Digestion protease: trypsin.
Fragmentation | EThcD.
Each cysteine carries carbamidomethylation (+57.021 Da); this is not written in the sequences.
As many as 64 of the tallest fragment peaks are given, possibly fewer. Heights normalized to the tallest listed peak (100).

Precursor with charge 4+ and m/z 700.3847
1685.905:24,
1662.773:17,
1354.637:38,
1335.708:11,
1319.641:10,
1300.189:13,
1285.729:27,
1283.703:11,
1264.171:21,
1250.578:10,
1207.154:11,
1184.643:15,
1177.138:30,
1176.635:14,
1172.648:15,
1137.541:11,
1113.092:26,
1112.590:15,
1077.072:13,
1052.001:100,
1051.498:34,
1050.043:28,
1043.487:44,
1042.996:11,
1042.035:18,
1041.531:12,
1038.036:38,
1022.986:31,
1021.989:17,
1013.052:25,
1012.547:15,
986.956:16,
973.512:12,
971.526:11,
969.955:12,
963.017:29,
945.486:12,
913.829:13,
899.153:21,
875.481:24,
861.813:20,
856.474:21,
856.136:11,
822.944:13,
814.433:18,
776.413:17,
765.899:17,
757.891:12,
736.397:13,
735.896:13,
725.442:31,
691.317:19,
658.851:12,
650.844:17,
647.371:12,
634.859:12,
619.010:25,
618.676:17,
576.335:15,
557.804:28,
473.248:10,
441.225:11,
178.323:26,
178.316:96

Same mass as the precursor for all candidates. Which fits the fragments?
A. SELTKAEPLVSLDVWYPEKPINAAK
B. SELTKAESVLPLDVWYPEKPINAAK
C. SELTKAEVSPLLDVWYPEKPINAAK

Selected: C, SELTKAEVSPLLDVWYPEKPINAAK. Matched b, y, c and z ions by option: 26 for A, 29 for B and 31 for C.

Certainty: 0.90
Fragment matches: {"c18 2+": 1038.036, "z7": 725.442, "z21 2+ M+1": 1177.138, "z17 2+": 963.017, "z10 2+": 557.804, "c12": 1285.729, "z20 2+ M+1": 1113.092, "y16 3+ M+1": 619.010, "z18 2+ M+1": 1013.052, "c15": 1685.905, "c8": 875.481, "z23 3+ M+1": 856.474, "z24 3+": 899.153, "c22 2+": 1264.171, "z14 2+": 814.433, "y16 3+": 618.676, "y13 2+": 765.899, "c7": 776.413, "z11 2+": 650.844, "z18 2+": 1012.547, "z20 2+": 1112.590, "c5": 576.335, "y21 2+": 1184.643, "c11": 1172.648, "z21 2+": 1176.635, "z19 2+": 1077.072, "c6": 647.371, "z13 2+": 757.891, "b9": 945.486, "c17 2+": 973.512, "b12 2+": 634.859, "y11 2+": 658.851, "z23 3+": 856.136, "c21 2+": 1207.154, "z23 2+": 1283.703, "b9 2+": 473.248}